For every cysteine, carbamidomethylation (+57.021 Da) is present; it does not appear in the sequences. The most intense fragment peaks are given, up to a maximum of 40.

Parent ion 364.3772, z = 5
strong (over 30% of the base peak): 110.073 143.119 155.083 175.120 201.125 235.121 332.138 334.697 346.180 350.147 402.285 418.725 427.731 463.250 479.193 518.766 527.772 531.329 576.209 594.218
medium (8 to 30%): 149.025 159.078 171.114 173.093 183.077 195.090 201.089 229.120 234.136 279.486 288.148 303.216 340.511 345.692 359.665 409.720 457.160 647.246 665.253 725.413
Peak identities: 463.250 [y8²⁺] | 518.766 [y9-H2O²⁺] | 332.138 [b3-H2O] | 527.772 [y9²⁺] | 531.329 [y4] | 418.725 [y7-H2O²⁺] | 479.193 [b4] | 235.121 [b2] | 175.120 [y1] | 576.209 [b5-H2O] | 334.697 [y5²⁺] | 427.731 [y7²⁺] | 110.073 [immonium H] | 402.285 [y3] | 594.218 [b5] | 143.119 [internal AV-CO] | 350.147 [b3] | 201.125 [internal VE-CO] | 665.253 [b6] | 183.077 [internal EA-H2O] | 229.120 [internal VE] | 303.216 [y2] | 725.413 [y6] | 173.093 [internal EA-CO] | 647.246 [b6-H2O] | 171.114 [internal AV] | 201.089 [internal EA] | 195.090 [internal GH] | 457.160 [internal PDED]
ID: HPDEDAVEAEGHEVKR
Estimated probability: 0.99
Theoretical neutral mass: 1816.8340 Da
Intensity explained: 80%
Cleavages seen: 14 of 15
Protein's organism: Homo sapiens
Observed mass: 1816.850 Da
Order taken from the database: H1-P2

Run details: The material is from Homo sapiens. Proteins were subjected to digestion with trypsin. Fragmented by HCD.